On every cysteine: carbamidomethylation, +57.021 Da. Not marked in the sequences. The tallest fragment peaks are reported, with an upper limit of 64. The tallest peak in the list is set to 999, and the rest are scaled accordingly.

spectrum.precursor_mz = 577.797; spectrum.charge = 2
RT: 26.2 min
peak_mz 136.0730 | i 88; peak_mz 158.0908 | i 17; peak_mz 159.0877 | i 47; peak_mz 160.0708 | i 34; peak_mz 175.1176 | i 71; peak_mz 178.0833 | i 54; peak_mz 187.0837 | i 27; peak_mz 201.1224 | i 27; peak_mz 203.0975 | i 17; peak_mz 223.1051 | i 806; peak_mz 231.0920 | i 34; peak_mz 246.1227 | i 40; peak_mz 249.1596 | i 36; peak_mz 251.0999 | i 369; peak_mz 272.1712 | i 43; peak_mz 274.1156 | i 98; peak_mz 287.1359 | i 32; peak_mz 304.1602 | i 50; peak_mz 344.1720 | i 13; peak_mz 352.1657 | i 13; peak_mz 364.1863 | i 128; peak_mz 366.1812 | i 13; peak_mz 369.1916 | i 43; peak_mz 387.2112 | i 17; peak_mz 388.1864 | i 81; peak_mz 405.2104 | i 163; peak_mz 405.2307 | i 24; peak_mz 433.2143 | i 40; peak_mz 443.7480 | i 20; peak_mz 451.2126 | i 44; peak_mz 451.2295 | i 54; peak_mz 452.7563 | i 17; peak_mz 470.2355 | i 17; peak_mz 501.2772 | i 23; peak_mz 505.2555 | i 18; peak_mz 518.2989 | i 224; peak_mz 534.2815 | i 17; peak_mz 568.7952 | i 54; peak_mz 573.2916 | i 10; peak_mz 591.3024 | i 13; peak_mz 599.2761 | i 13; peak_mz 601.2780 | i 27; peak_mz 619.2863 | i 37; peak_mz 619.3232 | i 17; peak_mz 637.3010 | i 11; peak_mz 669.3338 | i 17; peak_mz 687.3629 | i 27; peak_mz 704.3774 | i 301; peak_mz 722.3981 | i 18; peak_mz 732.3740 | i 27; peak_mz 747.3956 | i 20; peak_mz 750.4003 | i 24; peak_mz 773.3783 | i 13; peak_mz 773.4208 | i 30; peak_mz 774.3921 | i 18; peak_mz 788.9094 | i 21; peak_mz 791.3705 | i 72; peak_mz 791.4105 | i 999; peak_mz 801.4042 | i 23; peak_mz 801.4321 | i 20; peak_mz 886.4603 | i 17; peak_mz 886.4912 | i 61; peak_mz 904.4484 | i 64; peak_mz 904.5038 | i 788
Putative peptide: SYLSWLTER (confidence 99%)
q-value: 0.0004 | From protein: D-amino-acid oxidase (Dao, O35078) | Residues: 142-150 | Residues the ladder does not order: none
Fragment matches:
136.0730 Y immonium
158.0908 y1-17
175.1176 y1
201.1224 int LS
223.1051 a2
251.0999 b2
287.1359 y2-17
304.1602 y2
344.1720 y5-17^2+
364.1863 b3
388.1864 y3-17
405.2104 y3
433.2143 b4-18
443.7480 y7-18^2+
451.2126 b4
452.7563 y7^2+
518.2989 y4
534.2815 y8^2+
568.7952 parent-18^2+
619.2863 b5-18
637.3010 b5
704.3774 y5
732.3740 b6-18
774.3921 y6-17
791.4105 y6
886.4912 y7-18
904.5038 y7

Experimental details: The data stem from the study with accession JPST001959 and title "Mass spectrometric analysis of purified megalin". The sample was prepared from Rattus rattus. Sample conditions: extract: purified megalin with co-purified proteins. enzyme=trypsin. Data were collected on TripleTOF 5600.